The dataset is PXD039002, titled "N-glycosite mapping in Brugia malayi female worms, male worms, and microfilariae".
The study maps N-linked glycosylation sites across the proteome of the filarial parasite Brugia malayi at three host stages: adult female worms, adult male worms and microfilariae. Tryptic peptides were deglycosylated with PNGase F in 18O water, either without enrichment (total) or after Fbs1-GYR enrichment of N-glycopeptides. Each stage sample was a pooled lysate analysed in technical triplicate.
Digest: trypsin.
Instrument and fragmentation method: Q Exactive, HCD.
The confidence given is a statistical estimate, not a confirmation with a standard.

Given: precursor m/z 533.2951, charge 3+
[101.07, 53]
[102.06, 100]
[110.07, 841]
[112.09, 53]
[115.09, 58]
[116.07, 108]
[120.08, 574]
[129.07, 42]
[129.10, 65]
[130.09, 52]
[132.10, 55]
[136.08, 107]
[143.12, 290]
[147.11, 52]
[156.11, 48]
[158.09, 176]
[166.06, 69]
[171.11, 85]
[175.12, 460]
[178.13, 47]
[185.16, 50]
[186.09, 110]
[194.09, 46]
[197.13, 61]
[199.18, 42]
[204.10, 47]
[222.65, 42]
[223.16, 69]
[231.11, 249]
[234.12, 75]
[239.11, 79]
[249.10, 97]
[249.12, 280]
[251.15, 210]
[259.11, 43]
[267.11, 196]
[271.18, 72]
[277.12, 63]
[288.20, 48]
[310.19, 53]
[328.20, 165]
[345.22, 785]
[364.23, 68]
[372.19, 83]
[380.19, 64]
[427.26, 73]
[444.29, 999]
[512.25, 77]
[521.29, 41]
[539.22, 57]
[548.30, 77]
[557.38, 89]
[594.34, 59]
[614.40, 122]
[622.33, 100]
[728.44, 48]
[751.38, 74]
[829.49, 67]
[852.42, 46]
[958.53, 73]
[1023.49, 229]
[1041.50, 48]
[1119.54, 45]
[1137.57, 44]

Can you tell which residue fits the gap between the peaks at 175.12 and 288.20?
A residue mass of 113.08, that of leucine or isoleucine (L/I), matches the observed gap of 113.08.

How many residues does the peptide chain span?
Number of residues: 14.

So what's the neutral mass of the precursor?
1596.863 Da; that is (m/z − 1.00728) times 3.

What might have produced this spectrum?
EFLLHETNGLVGIR (confident, 99%)

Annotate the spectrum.
102.06 is a1, 110.07 is immonium H, 112.09 is immonium R-NH3, 120.08 is immonium F, 143.12 is int(GL-CO), 158.09 is y1-NH3, 171.11 is int(GL), 175.12 is y1, 222.65 is y4 2+, 223.16 is int(LH-CO), 239.11 is int(HE-CO), 249.10 is int(HE-H2O), 249.12 is a2, 251.15 is int(LH), 259.11 is b2-H2O, 267.11 is int(HE), 271.18 is y2-NH3, 277.12 is b2, 288.20 is y2, 328.20 is y3-NH3, 345.22 is y3, 364.23 is int(LLH), 372.19 is b3-H2O, 380.19 is int(LHE), 427.26 is y4-NH3, 444.29 is y4, 512.25 is b9-H2O 2+, 548.30 is y10 2+, 557.38 is y5, 614.40 is y6, 622.33 is b5-H2O, 728.44 is y7, 751.38 is b6-H2O, 829.49 is y8, 852.42 is b7-H2O, 958.53 is y9, 1023.49 is b9-H2O, 1041.50 is b9

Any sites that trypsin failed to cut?
No.

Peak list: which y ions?
y1, y2, y3, y4, y5, y6, y7, y8, y9 and y10.

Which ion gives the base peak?
mz=444.29; ion=y4; description=the last 4 residues (VGIR), charge 1+

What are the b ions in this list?
b2 and b9.